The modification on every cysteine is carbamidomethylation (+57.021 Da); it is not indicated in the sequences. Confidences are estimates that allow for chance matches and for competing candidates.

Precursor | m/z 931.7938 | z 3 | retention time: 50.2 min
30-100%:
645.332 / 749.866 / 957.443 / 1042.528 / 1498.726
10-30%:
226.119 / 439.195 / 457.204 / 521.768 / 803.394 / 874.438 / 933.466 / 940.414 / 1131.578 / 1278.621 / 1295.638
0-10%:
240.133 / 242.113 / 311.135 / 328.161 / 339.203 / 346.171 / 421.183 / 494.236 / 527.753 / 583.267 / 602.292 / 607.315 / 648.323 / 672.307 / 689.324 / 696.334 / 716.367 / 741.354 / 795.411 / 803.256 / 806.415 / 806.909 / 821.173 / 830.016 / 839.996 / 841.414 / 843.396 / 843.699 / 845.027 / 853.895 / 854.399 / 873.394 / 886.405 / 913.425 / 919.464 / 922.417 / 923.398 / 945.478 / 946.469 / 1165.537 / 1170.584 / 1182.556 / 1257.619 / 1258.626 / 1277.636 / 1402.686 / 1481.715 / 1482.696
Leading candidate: APATFNSPGNPQLPGSSQPAASAPSSAAGR
Assignment confidence: 0.99
Molecular formula: C118H185N37O42
Intensity explained: 74%
Bond coverage: 15 of 29
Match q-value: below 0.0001
Source protein: G protein-regulated inducer of neurite outgrowth 3 (GPRIN3, Q6ZVF9)
Position in protein: 90-119
Matched peaks: {"226.12": "internal-PQ", "240.13": "b3", "242.11": "internal-SPG", "339.20": "internal-PQL", "457.20": "internal-PGSSQ", "494.24": "internal-PGNPQ", "521.77": "y12++", "602.29": "b6", "645.33": "y7", "672.31": "b7-NH3", "689.32": "b7", "716.37": "y8", "741.35": "y17-NH3++", "749.87": "y17++", "803.39": "y9", "806.42": "y18++", "843.40": "b9", "874.44": "y10", "940.41": "b10-NH3", "945.48": "y11", "957.44": "b10", "1042.53": "y12", "1165.54": "b12-NH3", "1170.58": "y13", "1182.56": "b12", "1257.62": "y14", "1258.63": "y14 M+1", "1278.62": "b13-NH3", "1295.64": "b13", "1498.73": "y17"}

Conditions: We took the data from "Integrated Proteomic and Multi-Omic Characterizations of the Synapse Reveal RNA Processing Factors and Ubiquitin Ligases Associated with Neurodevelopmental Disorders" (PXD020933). Species listed for the study: Homo sapiens and Mus musculus. Recorded for this sample: strain: hiPSC-derived induced neurons; material: induced neurons; time: 3 weeks; extract: postsynaptic density fraction. The peptides come from proteins digested with trypsin. These are HCD spectra acquired on Q Exactive.